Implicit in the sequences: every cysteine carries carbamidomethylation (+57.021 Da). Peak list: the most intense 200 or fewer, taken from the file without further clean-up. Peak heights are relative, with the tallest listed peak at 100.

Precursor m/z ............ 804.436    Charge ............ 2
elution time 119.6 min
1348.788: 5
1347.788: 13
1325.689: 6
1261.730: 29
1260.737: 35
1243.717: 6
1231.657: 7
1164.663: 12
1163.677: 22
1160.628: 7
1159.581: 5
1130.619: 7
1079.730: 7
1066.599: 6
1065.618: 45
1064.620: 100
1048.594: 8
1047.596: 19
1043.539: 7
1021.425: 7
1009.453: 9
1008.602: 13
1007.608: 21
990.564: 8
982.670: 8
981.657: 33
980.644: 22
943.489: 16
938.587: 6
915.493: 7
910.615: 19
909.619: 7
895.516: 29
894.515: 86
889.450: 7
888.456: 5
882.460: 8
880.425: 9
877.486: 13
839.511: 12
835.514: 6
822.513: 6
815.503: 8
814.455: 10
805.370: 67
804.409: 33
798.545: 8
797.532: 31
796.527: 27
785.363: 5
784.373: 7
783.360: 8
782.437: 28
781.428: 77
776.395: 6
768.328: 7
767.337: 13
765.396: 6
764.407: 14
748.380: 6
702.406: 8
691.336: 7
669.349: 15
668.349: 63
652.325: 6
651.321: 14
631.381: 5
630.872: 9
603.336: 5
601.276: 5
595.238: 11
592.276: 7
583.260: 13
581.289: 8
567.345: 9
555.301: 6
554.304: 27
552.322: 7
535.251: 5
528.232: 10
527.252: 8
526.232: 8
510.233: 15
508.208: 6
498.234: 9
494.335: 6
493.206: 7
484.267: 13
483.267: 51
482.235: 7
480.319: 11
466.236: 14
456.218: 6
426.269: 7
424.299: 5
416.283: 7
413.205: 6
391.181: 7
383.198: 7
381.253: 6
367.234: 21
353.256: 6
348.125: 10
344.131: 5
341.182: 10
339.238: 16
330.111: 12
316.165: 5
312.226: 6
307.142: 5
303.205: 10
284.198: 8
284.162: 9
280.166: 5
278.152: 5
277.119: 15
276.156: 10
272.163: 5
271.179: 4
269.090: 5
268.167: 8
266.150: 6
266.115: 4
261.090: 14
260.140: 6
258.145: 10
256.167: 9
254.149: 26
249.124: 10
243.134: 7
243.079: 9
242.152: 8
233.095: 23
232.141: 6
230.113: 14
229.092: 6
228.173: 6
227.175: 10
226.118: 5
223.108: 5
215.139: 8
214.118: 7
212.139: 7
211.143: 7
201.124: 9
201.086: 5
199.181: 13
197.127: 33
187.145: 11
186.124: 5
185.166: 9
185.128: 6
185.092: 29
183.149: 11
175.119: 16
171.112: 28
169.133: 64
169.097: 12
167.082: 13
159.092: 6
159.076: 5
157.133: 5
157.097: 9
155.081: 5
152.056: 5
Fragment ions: 1064.620 y10, 894.515 y8, 781.428 y7, 169.133 int(PV-CO), 668.349 y6, 483.267 y4, 1065.618 y10 iso1, 1260.737 y12, 197.127 int(PV), 895.516 y8 iso1, 1261.730 y12 iso1, 185.092 int(SP), 171.112 int(GL), 782.437 y7 iso1, 554.304 y5, 254.149 int(PVG), 233.095 a2, 1163.677 y11, 1007.608 y9, 367.234 int(PVGL), 1047.596 y10-NH3, 669.349 y6 iso1, 764.407 y7-NH3, 466.236 y4-NH3, 230.113 y2, 261.090 b2, 651.321 y6-NH3, 167.082 int(SP-H2O), 484.267 y4 iso1, 1347.788 y13, 877.486 y8-NH3, 1008.602 y9 iso1, 199.181 int(LL-CO), 583.260 b6-H2O, 169.097 int(AP), 330.111 b3-H2O, 480.319 int(PVGLL), 341.182 int(SPVG), 227.175 int(LL), 348.125 b3, 284.162 int(SPV), 157.097 int(VG), 243.079 b2-H2O, 630.872 y12²⁺, 990.564 y9-NH3, 526.232 b5-H2O, 1048.594 y10-NH3 iso1, 284.198 int(GLL), 266.150 int(SPV-H2O), 652.325 y6-NH3 iso1, 1243.717 y12-NH3, 1348.788 y13 iso1, 601.276 b6
Matches:
1. EMSPVGLLLNAPRPN - confident
Modifications: none
Calculated monoisotopic mass: 1606.8501 Da
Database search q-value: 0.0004
From protein: Acetylornithine aminotransferase (argD, Q1LJE1)
Protein positions: 351-365
Organism: Cupriavidus metallidurans
Cleavage: one end was not made by the enzyme

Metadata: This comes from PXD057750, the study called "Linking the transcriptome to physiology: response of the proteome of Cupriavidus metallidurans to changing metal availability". The analysed material came from Cupriavidus metallidurans CH34. Sample details: medium: Tris-buffered mineral salt medium with sodium gluconate. The protease used was trypsin. Note that the data were acquired on Orbitrap Exploris 480 with HCD fragmentation.